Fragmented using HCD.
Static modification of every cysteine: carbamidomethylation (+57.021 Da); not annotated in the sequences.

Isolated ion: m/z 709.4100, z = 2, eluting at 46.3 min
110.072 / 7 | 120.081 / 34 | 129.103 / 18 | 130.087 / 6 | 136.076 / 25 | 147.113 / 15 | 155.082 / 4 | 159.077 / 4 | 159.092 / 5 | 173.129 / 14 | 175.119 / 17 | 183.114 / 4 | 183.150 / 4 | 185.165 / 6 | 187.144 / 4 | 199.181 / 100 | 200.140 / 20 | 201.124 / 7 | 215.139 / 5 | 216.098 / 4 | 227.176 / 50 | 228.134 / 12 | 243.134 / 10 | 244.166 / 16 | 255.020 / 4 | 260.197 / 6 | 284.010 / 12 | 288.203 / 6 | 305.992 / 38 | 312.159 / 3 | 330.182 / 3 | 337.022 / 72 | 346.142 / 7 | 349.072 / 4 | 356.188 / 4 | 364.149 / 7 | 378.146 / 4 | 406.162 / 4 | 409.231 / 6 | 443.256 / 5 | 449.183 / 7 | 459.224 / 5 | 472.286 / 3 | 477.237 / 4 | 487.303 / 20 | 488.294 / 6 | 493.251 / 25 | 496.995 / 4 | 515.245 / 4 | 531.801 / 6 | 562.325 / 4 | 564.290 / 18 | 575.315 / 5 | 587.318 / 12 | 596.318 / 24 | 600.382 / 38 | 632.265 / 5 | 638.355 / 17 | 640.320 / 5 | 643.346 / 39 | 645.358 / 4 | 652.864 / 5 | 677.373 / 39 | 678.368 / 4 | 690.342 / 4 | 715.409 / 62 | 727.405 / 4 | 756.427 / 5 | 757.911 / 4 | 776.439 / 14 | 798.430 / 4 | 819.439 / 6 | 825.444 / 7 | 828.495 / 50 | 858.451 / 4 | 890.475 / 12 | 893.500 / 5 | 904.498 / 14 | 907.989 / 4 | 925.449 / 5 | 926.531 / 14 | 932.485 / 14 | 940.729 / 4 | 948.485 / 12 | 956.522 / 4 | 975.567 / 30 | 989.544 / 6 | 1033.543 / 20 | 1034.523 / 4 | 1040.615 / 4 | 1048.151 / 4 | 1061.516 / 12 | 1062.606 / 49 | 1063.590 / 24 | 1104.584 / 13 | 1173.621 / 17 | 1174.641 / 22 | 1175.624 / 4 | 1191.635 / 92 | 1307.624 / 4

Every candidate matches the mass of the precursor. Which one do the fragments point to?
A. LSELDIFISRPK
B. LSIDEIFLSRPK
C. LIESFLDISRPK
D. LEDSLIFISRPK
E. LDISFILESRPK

The peptide is LIESFLDISRPK (C).

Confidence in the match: 99%
Peak labels:
F immonium: 120.081
y1-H2O+: 129.103
y1-NH3+: 130.087
y1+: 147.113
IS-CO internal: 173.129
IS-H2O internal: 183.114
a2+: 199.181
IS internal: 201.124
IE-CO internal: 215.139
b2+: 227.176
IE internal: 243.134
y2+: 244.166
ESF-H2O internal: 346.142
ESF internal: 364.149
b4+: 443.256
IESF internal: 477.237
y4+: 487.303
y8++: 488.294
y9++: 531.801
y10-H2O++: 587.318
y10++: 596.318
y5+: 600.382
y11++: 652.864
y6+: 715.409
y7+: 828.495
y8+: 975.567
y9+: 1062.606
y10-H2O+: 1173.621
b10+: 1174.641
y10+: 1191.635